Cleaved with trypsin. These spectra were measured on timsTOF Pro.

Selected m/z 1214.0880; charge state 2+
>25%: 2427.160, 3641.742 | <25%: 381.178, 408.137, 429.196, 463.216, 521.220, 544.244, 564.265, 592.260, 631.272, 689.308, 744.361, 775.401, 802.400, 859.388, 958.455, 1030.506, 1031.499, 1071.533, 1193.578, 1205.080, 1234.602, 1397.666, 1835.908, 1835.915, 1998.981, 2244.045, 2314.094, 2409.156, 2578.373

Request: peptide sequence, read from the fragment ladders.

Converting the precursor at m/z 1214.0880 (2+) to neutral mass gives 2426.161 Da.

y series | from C-terminus | start H2O + H+ (19.018):
y? 381.178: +362.160 = unidentified residues
y? 544.244: +163.066 = Y
y? 631.272: +87.028 = S
y? 744.361: +113.089 = L/I
y? 859.388: +115.027 = D
y? 958.455: +99.067 = V
y? 1071.533: +113.078 = L/I
y? 1234.602: +163.069 = Y
y? 1397.666: +163.064 = Y
y? 1835.915: +438.249 = unidentified residues
y? 1998.981: +163.066 = Y
y? 2314.094: +315.113 = a mass that would fit E + W
From the final y ion to the whole peptide (MH+): 113.07 = L/I

b series, N-terminal end first, starting from the mass of a proton (1.007):
b? 429.196: +428.189 = unidentified residues
b? 592.260: +163.064 = Y
b? 689.308: +97.048 = P
b? 802.400: +113.092 = L/I
b? 1030.506: +228.106 = a mass that would fit D + L/I, or E + V, or M + P
b? 1193.578: +163.072 = Y

That gives L[gap 315.113]YPL[gap 228.106]YYLVDLSY[gap 362.160]; these steps do not settle the rest. L is written for L/I.

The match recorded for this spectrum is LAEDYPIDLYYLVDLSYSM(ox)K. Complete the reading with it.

315.113 Da is AED, whose residues add up to 315.107.
228.106 Da is DL, whose residues add up to 228.111.
362.160 Da is SM(ox)K, whose residues add up to 362.162.
The whole peptide comes to 2426.160 Da, against 2426.161 measured.

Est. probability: 0.99
Peak annotations: 2427.160 prec | 592.260 b5 | 859.388 y7 | 631.272 y5 | 564.265 a5 | 1835.915 y15 | 958.455 y8 | 1998.981 y16 | 1071.533 y9 | 429.196 b4 | 544.244 y4 | 802.400 b7 | 1397.666 y11 | 744.361 y6 | 1193.578 b10 | 1205.080 prec-H2O++ | 1030.506 b9 | 1234.602 y10 | 381.178 y3 | 2314.094 y19 | 689.308 b6 | 408.137 internal-EDY